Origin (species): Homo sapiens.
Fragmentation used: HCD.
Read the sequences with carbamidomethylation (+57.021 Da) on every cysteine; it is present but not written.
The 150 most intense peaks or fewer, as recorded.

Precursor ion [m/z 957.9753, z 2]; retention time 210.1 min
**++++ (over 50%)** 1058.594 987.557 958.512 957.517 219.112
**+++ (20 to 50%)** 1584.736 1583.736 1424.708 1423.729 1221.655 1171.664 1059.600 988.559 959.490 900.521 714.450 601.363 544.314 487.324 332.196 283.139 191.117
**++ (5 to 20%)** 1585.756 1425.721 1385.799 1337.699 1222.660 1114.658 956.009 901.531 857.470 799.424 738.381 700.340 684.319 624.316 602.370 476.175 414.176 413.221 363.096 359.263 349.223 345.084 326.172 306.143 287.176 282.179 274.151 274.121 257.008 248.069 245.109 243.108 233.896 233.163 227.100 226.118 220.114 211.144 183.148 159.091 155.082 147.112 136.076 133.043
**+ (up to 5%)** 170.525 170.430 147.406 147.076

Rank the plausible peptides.
* AFLCSDYASWINGAVIK - high, 99%

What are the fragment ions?
147.112	y1
359.263	y3
487.324	y5
601.363	y6
714.450	y7
900.521	y8
987.557	y9
1058.594	y10
1221.655	y11
1423.729	y13
1583.736	y14
219.112	b2
332.196	b3
191.117	a2
243.108	internal NGA
248.069	internal CS
274.121	internal LC
345.084	internal CSD-H2O
363.096	internal CSD
476.175	internal LCSD
133.043	Imm-C(cam)
136.076	Imm-Y
159.091	Imm-W
220.114	b2+i
602.370	y6+i
901.531	y8+i
988.559	y9+i
1059.600	y10+i
1222.660	y11+i
1584.736	y14+i

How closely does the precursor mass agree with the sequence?
The m/z calculates to 957.9746, so the error is +0.8 ppm.